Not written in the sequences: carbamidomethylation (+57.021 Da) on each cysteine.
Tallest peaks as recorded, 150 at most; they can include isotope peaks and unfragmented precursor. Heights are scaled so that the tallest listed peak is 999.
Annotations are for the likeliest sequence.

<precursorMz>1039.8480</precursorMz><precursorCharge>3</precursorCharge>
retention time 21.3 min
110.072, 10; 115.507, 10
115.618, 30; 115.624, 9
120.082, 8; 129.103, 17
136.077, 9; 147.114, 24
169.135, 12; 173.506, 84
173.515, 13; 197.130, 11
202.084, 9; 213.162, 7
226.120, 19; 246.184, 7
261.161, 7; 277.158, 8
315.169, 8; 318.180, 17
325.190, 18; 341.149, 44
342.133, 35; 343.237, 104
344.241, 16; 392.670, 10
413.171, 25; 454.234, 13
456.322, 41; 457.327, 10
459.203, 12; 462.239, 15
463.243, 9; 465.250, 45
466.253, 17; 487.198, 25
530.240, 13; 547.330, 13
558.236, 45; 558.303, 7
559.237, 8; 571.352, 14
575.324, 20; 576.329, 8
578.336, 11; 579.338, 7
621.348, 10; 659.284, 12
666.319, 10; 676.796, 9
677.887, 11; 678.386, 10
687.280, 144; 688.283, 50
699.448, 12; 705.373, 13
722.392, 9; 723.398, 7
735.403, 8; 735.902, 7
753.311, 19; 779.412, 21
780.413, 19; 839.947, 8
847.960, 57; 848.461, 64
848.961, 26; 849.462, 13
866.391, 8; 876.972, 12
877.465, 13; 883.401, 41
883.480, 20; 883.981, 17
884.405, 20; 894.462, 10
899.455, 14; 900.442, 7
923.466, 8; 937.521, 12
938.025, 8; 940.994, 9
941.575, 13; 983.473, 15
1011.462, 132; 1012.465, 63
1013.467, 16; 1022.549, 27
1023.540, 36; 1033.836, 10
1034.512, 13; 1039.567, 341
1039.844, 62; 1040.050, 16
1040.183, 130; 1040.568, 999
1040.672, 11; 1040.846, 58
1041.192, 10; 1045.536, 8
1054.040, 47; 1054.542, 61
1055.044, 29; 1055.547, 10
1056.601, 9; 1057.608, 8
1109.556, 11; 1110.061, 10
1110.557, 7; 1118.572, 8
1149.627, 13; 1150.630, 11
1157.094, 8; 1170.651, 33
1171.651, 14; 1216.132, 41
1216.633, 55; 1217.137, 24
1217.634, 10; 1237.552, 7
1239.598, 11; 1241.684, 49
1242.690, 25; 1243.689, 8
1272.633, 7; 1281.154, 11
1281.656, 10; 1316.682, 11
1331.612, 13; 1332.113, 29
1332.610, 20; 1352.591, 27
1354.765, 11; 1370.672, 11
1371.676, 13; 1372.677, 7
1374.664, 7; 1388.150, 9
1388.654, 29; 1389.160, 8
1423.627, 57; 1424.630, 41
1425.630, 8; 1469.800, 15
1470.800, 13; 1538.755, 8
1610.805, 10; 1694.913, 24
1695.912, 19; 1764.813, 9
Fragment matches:
m/z 147.114: y1
m/z 246.184: y2
m/z 343.237: y3
m/z 456.322: y4
m/z 571.352: y5
m/z 699.448: y6
m/z 941.575: y8
m/z 1056.601: y9
m/z 1170.651: y10
m/z 1241.684: y11
m/z 621.348: y11^2
m/z 1354.765: y12
m/z 677.887: y12^2
m/z 1469.800: y13
m/z 735.403: y13^2
m/z 1694.913: y15
m/z 847.960: y15^2
m/z 883.480: y16^2
m/z 940.994: y17^2
m/z 1054.040: y19^2
m/z 1216.132: y22^2
m/z 923.466: y25^3
m/z 487.198: b4
m/z 558.236: b5
m/z 687.280: b6
m/z 392.670: b7^2
m/z 883.401: b8
m/z 1011.462: b9
m/z 1237.552: b11
m/z 1352.591: b12
m/z 676.796: b12^2
m/z 1423.627: b13
m/z 1331.612: b24^2
m/z 1388.150: b25^2
m/z 129.103: y1-H2O
m/z 1045.536: y19-NH3^2
m/z 1109.556: y20-NH3^2
m/z 459.203: a4
m/z 530.240: a5
m/z 659.284: a6
m/z 983.473: a9
m/z 1033.836: precursor-H2O^3
m/z 1039.844: precursor^3
m/z 169.135: internal PV-CO
m/z 197.130: internal PV
m/z 226.120: internal QP
m/z 325.190: internal PVQ
m/z 341.149: internal PQD
m/z 342.133: internal PED
m/z 413.171: internal PEDA
m/z 454.234: internal EPVQ
m/z 666.319: internal PVQPED
m/z 110.072: H immonium
m/z 136.077: Y immonium
m/z 344.241: y3 isotope
m/z 457.327: y4 isotope
m/z 559.237: b5 isotope
m/z 678.386: y12^2 isotope
m/z 688.283: b6 isotope
m/z 735.902: y13^2 isotope
m/z 848.461: y15^2 isotope
m/z 848.961: y15^2 2nd isotope
m/z 849.462: y15^2 3rd isotope
m/z 883.981: y16^2 isotope
m/z 884.405: b8 isotope
m/z 1012.465: b9 isotope
m/z 1013.467: b9 2nd isotope
m/z 1040.183: precursor^3 isotope
m/z 1054.542: y19^2 isotope
m/z 1055.044: y19^2 2nd isotope
m/z 1055.547: y19^2 3rd isotope
m/z 1057.608: y9 isotope
m/z 1110.061: y20-NH3^2 isotope
m/z 1110.557: y20-NH3^2 2nd isotope
m/z 1171.651: y10 isotope
m/z 1216.633: y22^2 isotope
m/z 1217.137: y22^2 2nd isotope
m/z 1217.634: y22^2 3rd isotope
m/z 1242.690: y11 isotope
m/z 1243.689: y11 2nd isotope
m/z 1332.113: b24^2 isotope
m/z 1332.610: b24^2 2nd isotope
m/z 1424.630: b13 isotope
m/z 1425.630: b13 2nd isotope
m/z 1470.800: y13 isotope
m/z 1695.912: y15 isotope
Potential peptides: {"AYDHAEPVQPEDAPQDIANDELKDIPVK": "99%"}
Monoisotopic mass: 3116.4938 Da
Explained intensity: 51%
Bond coverage: 22 of 27
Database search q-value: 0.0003
Protein match: 3-isopropylmalate dehydratase (LEU1, P07264)
Taxon: Saccharomyces cerevisiae
Neutral mass: 3116.522 Da
Termini: one end was not made by the enzyme

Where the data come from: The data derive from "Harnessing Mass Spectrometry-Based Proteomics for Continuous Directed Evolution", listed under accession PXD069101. Derived from Saccharomyces cerevisiae. The sample: method: nano C18 LC, Orbitrap Fusion DDA, label-free. Proteolysis was carried out with trypsin. The technique used to fragment the peptides was HCD.